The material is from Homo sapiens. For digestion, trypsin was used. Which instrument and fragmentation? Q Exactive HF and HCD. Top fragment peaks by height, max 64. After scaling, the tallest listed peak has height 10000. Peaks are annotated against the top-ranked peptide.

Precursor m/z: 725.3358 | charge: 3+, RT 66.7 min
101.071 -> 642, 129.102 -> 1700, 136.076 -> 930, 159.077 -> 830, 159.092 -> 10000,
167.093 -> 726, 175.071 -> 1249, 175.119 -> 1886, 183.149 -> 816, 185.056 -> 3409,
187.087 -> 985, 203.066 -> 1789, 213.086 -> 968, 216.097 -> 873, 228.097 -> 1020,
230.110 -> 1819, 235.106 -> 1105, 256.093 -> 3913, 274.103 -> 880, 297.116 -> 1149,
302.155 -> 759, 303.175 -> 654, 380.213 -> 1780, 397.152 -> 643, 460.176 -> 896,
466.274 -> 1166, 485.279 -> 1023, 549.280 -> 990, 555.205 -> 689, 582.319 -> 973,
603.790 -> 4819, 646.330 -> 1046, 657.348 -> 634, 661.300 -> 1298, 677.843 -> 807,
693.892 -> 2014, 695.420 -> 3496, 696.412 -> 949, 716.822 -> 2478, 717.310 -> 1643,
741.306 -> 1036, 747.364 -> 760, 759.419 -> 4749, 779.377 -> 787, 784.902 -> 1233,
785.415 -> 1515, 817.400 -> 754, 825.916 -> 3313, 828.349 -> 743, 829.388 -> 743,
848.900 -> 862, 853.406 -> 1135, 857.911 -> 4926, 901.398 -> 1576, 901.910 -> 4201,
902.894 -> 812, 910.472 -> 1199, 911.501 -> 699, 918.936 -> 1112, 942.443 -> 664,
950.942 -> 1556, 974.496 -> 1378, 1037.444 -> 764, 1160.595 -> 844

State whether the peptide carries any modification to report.
Yes, the peptide has carbamidomethylation on H9 and oxidation on M16.

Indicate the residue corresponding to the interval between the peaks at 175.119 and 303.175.
The spacing comes out at 128.056. That corresponds to glutamine (Q), residue mass 128.059.

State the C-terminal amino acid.
Arginine (R)

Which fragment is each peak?
m/z 175.119: y1 +R
m/z 303.175: y2 +Q
m/z 549.280: y4 +M[Oxidation]V
m/z 759.419: y6 +PI
m/z 380.213: y6++
m/z 974.496: y8 +SQ
m/z 1160.595: y10 +SV
m/z 677.843: y11++ +H[Carbamidomethyl]
m/z 829.388: y14++ +TSD
m/z 857.911: y15++ +G
m/z 950.942: y16++ +W
m/z 203.066: b2 +DS
m/z 274.103: b3 +A
m/z 460.176: b4 +W
m/z 485.279: y4-CH4SO
m/z 695.420: y6-CH4SO
m/z 848.900: y15-H2O++
m/z 942.443: y16-NH3++
m/z 185.056: b2-H2O
m/z 256.093: b3-H2O
m/z 175.071: a2
m/z 159.077: int. SA
m/z 216.097: int. SQ
m/z 101.071: imm. Q
m/z 159.092: imm. W

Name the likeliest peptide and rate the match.
DSAWGTSDH[Carbamidomethyl]SVSQPIM[Oxidation]VQR 0.85

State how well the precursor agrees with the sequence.
From the calculated m/z, 725.3359, an error of -0.1 ppm follows.

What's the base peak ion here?
The ion imm. W gives the peak at m/z 159.092; it corresponds to the immonium ion of tryptophan.